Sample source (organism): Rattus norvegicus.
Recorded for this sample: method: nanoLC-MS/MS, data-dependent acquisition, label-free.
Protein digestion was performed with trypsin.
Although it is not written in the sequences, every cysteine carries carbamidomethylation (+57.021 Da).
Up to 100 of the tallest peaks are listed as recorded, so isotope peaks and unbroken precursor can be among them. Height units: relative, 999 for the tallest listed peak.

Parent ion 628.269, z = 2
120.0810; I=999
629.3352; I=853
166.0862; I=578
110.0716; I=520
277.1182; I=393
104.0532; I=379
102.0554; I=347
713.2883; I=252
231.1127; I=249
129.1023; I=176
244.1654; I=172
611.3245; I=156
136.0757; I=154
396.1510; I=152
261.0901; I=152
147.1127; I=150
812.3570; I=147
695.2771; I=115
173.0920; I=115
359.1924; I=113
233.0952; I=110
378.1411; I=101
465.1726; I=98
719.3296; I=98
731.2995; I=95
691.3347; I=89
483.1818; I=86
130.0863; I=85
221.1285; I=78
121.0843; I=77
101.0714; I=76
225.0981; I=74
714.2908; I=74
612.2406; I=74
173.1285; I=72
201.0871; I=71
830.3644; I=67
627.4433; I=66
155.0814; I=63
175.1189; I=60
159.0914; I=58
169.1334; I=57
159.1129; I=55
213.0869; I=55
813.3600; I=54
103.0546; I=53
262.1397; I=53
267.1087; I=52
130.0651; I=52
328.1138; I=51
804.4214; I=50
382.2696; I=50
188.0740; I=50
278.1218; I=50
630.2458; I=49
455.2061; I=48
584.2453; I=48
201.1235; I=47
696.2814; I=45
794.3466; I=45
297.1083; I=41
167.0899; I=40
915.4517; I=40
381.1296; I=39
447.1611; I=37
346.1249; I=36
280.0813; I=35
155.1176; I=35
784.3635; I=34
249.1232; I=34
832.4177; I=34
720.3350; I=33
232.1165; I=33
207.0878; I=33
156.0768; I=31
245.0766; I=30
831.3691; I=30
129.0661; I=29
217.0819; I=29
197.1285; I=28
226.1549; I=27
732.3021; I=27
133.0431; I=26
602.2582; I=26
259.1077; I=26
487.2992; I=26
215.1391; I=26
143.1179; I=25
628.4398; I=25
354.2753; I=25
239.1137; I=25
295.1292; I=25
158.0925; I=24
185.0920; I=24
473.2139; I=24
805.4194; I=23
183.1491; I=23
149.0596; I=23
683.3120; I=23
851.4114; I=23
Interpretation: EEHSFTVMEF
Confidence in the match: 0.99
Elemental formula: C56H78N12O19S
Theoretical neutral mass: 1254.5227 Da
Matched intensity: 57%
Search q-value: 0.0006
Termini: one end was not made by the enzyme
Matched peaks:
  166.0862 y(1)
  295.1292 y(2)
  396.1510 b(3)
  483.1818 b(4)
  630.2458 b(5)
  731.2995 b(6)
  830.3644 b(7)
  277.1182 y(2)-18
  378.1411 b(3)-18
  465.1726 b(4)-18
  612.2406 b(5)-18
  713.2883 b(6)-18
  812.3570 b(7)-18
  102.0554 a(1)
  602.2582 a(5)
  173.1285 int. TV-28
  201.1235 int. TV
  207.0878 int. HS-18
  221.1285 int. FT-28
  225.0981 int. HS
  231.1127 int. FT-18
  233.0952 int. ME-28
  239.1137 int. EH-28
  249.1232 int. FT
  261.0901 int. ME
  267.1087 int. EH
  473.2139 int. HSFT
  104.0532 imm. M
  110.0716 imm. H
  120.0810 imm. F
  121.0843 imm. F M+1
  167.0899 y(1) M+1
  232.1165 int. FT-18 M+1
  278.1218 y(2)-18 M+1
  714.2908 b(6)-18 M+1
  732.3021 b(6) M+1
  813.3600 b(7)-18 M+1
  831.3691 b(7) M+1